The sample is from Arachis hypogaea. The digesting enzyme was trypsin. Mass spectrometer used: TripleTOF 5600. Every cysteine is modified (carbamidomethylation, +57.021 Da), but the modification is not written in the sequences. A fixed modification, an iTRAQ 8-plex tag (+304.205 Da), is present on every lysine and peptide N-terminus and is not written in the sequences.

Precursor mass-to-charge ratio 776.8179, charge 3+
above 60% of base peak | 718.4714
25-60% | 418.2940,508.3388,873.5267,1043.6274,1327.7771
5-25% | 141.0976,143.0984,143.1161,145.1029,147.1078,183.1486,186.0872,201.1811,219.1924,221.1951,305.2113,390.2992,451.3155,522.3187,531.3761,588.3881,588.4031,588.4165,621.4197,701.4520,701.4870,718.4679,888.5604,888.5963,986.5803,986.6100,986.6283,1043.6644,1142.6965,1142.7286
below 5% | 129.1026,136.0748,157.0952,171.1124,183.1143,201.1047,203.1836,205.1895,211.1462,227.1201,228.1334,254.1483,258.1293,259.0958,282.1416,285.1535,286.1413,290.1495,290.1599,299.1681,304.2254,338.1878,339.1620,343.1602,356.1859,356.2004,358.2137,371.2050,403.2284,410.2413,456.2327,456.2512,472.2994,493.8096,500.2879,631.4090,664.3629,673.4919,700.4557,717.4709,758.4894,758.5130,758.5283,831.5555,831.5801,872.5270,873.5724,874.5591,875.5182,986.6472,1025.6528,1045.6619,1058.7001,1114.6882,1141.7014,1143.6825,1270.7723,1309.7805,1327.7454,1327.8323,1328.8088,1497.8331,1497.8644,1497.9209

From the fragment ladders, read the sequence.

The neutral mass of the precursor (m/z 776.8179, 3+) is 2327.432 Da.

With water plus a proton (19.018) as the starting point, the y ladder from the C-terminus reads:
y1 451.3155: +432.2977 = K(+304.21)
y2 508.3388: +57.0233 = G
y3 621.4197: +113.0809 = L/I
y4 718.4714: +97.0517 = P
y5 831.5555: +113.0841 = L/I
y6 888.5963: +57.0408 = G
y8 1058.7001: +170.1038 = possibly A + V, or G + L/I
Gap from the last y ion to MH+: 1269.74 = a gap, not read here

b series from the N-terminal end, starting value H+ (1.007):
b1 418.2940: +417.2867 = L/I with the terminal +304.21
b2 531.3761: +113.0821 = L/I
b3 588.4031: +57.0270 = G
b4 701.4870: +113.0839 = L/I
b5 758.5130: +57.0260 = G
b6 873.5267: +115.0137 = D
b7 986.6100: +113.0833 = L/I
b8 1043.6274: +57.0174 = G
b9 1142.6965: +99.0691 = V
b10 1270.7723: +128.0758 = Q
b11 1327.7771: +57.0048 = G

Given the precursor mass, the b ion at 1327.7771 and the y ion at 888.5963 break bonds that are 113.07 apart: L/I

With a calculated mass of 2327.440 Da, ILGLGDLGVQGIGIPIGK is the matched peptide. The steps do not tell L from I, so the letters chosen there are not shown by the ladders.

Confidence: 0.99
Labelled peaks:
129.1026	internal-GV-CO
143.1161	internal-LG-CO
157.0952	internal-GV
171.1124	internal-LG
186.0872	internal-QG
228.1334	internal-VQ
285.1535	internal-GVQ
299.1681	internal-QGI
305.2113	whole tag
343.1602	internal-GLGD
390.2992	a1
418.2940	b1
451.3155	y1
508.3388	y2
531.3761	b2
588.4031	b3
621.4197	y3
673.4919	a4
701.4520	y4-NH3
701.4870	b4
718.4714	y4
758.5130	b5
831.5555	y5
873.5267	b6
888.5963	y6
986.6100	b7
1043.6274	b8
1058.7001	y8
1142.6965	b9
1270.7723	b10
1309.7805	b11-H2O
1327.7771	b11
1497.9209	b13